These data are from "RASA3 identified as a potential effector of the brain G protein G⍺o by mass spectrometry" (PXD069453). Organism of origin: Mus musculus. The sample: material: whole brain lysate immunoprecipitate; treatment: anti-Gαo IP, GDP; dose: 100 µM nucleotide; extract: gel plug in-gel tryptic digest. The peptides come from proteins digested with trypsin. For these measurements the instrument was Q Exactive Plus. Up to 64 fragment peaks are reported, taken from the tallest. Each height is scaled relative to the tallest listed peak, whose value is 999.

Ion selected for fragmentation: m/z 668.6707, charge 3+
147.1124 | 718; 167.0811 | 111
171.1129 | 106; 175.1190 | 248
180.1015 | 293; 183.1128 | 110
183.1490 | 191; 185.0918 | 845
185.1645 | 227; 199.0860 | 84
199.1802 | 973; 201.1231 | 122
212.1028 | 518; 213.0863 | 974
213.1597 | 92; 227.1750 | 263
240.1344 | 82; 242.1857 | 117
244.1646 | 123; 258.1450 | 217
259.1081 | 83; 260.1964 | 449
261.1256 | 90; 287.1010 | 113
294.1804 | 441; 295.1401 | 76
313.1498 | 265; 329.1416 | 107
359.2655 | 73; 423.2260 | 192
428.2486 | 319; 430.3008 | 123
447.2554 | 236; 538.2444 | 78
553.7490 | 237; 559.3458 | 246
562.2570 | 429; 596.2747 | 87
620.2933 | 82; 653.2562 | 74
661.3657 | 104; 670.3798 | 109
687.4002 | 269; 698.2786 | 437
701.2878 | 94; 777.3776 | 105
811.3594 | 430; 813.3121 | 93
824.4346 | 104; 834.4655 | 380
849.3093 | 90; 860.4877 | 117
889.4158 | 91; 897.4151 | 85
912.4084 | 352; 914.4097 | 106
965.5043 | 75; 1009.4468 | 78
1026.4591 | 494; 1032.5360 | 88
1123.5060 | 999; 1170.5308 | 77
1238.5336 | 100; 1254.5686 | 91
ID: IIKEHEEC[Carbamidomethyl]MFQEAVIK, probability 99%
Mods: carbamidomethylation on C8
Molecular formula: C88H142N22O27S2
Monoisotopic mass: 2002.9856 Da
Matched intensity: 27%
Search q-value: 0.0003
Taxon: Mus musculus
Order not shown by the fragments: K3-E6, E7-C8
Explained peaks: 147.1124 = y(1) | 199.1802 = a(2) | 227.1750 = b(2) | 242.1857 = y(2)-H2O | 260.1964 = y(2) | 359.2655 = y(3) | 430.3008 = y(4) | 559.3458 = y(5) | 670.3798 = y(6)-NH3 | 687.4002 = y(6) | 834.4655 = y(7) | 889.4158 = y(14)++ | 965.5043 = y(8) | 1170.5308 = b(9) | 1254.5686 = y(10)